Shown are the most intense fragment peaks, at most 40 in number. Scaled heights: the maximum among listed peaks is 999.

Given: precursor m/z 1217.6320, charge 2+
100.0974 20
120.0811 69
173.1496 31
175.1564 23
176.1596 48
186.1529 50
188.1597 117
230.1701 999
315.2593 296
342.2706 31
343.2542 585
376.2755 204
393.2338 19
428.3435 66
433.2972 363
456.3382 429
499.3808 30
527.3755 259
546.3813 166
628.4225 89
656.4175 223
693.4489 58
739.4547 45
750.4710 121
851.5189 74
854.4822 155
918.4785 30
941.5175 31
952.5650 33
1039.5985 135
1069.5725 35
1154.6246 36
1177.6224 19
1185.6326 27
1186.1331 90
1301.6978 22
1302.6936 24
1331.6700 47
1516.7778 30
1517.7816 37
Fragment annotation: 376.2755 = y1 +K(+229.16), 433.2972 = y2 +G, 546.3813 = y3 +L, 693.4489 = y4 +F, 750.4710 = y5 +G, 851.5189 = y6 +T, 952.5650 = y7 +T, 1039.5985 = y8 +S, 1154.6246 = y9 +D, 1301.6978 = y10 +F, 1516.7778 = y12 +SQ, 343.2542 = b1 +(+229.16)-L, 456.3382 = b2 +L, 527.3755 = b3 +A, 656.4175 = b4 +E, 918.4785 = b6 +M(+15.99)D, 739.4547 = b5-CH4SO, 854.4822 = b6-CH4SO, 941.5175 = b7-CH4SO, 1069.5725 = b8-CH4SO, 1331.6700 = b10-CH4SO, 315.2593 = a1, 428.3435 = a2, 499.3808 = a3, 628.4225 = a4, 1185.6326 = p-CH4SO²⁺, 120.0811 = imm F, 230.1701 = cleaved tag, 1302.6936 = y10 isotope, 1517.7816 = y12 isotope
Putative IDs:
#1 (+229.16)-LLAEM(+15.99)DSQFDSTTGFLGK(+229.16) (99%)
Modified residues: a TMT 6/10/11-plex tag on the N-terminus, oxidation on M5 and a TMT 6/10/11-plex tag on K18; Formula: C102[13C]8H174N22[15N]2O35S; Calculated mass: 2433.2503 Da; Precursor mass error: -0.4 ppm; Matched intensity: 91%; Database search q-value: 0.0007; Protein match: BET1 homolog (Bet1, O35623); Residues: 63-80; Precursor neutral mass: 2433.249 Da; Stretches of unproven order: M5-D6, S7-Q8

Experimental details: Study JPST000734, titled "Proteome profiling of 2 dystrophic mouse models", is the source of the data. The sample derives from Mus musculus. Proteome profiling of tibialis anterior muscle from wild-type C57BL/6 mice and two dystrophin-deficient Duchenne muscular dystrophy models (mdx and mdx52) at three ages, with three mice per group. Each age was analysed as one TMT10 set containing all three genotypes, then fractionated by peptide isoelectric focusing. Experimental condition: strain: C57BL/6 background; material: tibialis anterior muscle; health: mixed: healthy and Duchenne muscular dystrophy models; time: 16 weeks of age; multiplexed genotypes: wild type, mdx, mdx52 (3 mice each); fraction: IEF fraction 16. For digestion, trypsin was used. For these measurements the instrument was Q Exactive and fragmentation was done by HCD.